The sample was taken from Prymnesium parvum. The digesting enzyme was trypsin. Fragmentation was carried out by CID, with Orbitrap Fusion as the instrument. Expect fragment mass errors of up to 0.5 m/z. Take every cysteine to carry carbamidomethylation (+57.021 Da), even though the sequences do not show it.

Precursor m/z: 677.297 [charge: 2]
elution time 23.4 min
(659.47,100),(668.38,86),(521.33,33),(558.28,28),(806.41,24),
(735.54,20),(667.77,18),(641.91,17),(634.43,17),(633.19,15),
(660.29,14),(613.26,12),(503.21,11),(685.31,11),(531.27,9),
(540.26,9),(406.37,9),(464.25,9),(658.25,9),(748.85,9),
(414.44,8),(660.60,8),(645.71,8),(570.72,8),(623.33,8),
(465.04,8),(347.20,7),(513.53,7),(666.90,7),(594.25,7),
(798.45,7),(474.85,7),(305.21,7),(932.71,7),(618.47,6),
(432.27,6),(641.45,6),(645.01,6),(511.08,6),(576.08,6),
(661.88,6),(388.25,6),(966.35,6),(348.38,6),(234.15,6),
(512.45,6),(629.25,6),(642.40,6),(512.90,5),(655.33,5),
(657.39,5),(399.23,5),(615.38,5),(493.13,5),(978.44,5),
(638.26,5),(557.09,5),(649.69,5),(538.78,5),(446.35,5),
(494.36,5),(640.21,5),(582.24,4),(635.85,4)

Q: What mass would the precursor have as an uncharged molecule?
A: Neutral mass: 1352.579 Da; formula: (m/z − 1.00728) × 2.

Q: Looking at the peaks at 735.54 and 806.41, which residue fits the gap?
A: With a residue mass of 71.04, alanine (A) matches the gap of 70.87.

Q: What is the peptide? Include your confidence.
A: QGSDCATIDTASK
Estimated confidence: firm, 99%
Lower-ranked matches: -

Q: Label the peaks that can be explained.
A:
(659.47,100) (unknown),(668.38,86) (p-H2O++),(521.33,33) (y5),(558.28,28) (unknown),(806.41,24) (y8),
(735.54,20) (y7),(667.77,18) (unknown),(641.91,17) (unknown),(634.43,17) (y6),(633.19,15) (unknown),
(660.29,14) (unknown),(613.26,12) (y12++),(503.21,11) (y5-H2O),(685.31,11) (unknown),(531.27,9) (b5-NH3),
(540.26,9) (unknown),(406.37,9) (y4),(464.25,9) (unknown),(658.25,9) (unknown),(748.85,9) (unknown),
(414.44,8) (unknown),(660.60,8) (unknown),(645.71,8) (unknown),(570.72,8) (unknown),(623.33,8) (unknown),
(465.04,8) (unknown),(347.20,7) (unknown),(513.53,7) (unknown),(666.90,7) (unknown),(594.25,7) (unknown),
(798.45,7) (unknown),(474.85,7) (unknown),(305.21,7) (y3),(932.71,7) (unknown),(618.47,6) (unknown),
(432.27,6) (unknown),(641.45,6) (unknown),(645.01,6) (unknown),(511.08,6) (unknown),(576.08,6) (unknown),
(661.88,6) (unknown),(388.25,6) (unknown),(966.35,6) (unknown),(348.38,6) (unknown),(234.15,6) (y2),
(512.45,6) (unknown),(629.25,6) (unknown),(642.40,6) (unknown),(512.90,5) (unknown),(655.33,5) (unknown),
(657.39,5) (unknown),(399.23,5) (unknown),(615.38,5) (unknown),(493.13,5) (unknown),(978.44,5) (unknown),
(638.26,5) (unknown),(557.09,5) (unknown),(649.69,5) (unknown),(538.78,5) (unknown),(446.35,5) (unknown),
(494.36,5) (unknown),(640.21,5) (unknown),(582.24,4) (unknown),(635.85,4) (unknown)

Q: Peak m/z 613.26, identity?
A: Ion: y12++. m/z: 613.26. Corresponds to the last 12 residues (GSDCATIDTASK), charge 2+.